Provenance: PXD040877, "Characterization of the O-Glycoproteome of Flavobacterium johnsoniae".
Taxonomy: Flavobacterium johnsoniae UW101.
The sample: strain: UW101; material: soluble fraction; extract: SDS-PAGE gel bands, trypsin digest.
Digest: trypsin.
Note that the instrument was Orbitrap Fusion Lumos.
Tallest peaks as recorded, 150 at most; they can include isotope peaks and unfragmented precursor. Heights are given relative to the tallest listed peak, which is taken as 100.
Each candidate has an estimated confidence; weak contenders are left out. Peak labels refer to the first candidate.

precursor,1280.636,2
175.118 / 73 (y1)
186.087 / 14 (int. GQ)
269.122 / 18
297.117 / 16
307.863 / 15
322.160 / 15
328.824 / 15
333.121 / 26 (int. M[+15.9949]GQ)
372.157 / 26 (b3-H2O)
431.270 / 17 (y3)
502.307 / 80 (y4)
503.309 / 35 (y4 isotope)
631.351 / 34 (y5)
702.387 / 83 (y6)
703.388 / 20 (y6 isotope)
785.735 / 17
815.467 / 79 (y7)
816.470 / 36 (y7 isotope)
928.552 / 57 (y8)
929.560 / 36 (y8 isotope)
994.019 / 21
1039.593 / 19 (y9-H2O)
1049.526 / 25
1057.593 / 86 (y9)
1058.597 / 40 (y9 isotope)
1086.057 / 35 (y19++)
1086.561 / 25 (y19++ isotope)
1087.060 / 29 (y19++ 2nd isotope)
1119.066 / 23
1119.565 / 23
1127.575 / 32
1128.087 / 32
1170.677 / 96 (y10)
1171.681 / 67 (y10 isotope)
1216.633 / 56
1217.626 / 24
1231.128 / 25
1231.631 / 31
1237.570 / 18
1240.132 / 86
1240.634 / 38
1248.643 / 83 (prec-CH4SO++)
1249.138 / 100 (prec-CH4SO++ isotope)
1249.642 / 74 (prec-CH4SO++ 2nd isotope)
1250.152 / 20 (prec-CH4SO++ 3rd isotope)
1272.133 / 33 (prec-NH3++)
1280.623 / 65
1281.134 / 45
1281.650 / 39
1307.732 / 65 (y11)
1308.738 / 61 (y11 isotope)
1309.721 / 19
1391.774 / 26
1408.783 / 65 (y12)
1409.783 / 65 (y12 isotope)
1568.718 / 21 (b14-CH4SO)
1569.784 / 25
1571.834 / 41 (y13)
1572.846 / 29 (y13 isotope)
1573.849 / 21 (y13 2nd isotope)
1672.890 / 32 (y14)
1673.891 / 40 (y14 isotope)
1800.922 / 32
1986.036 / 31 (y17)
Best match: EIM[+15.9949]GQGQQTYTHLELLAEAQKR (99%)
Molecular formula: C109H178N32O37S
Calculated mass: 2559.2751 Da
Explained intensity: 70%
Bonds covered: 15 of 21
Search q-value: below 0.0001
Species: Flavobacterium johnsoniae
Precursor neutral mass: 2559.257 Da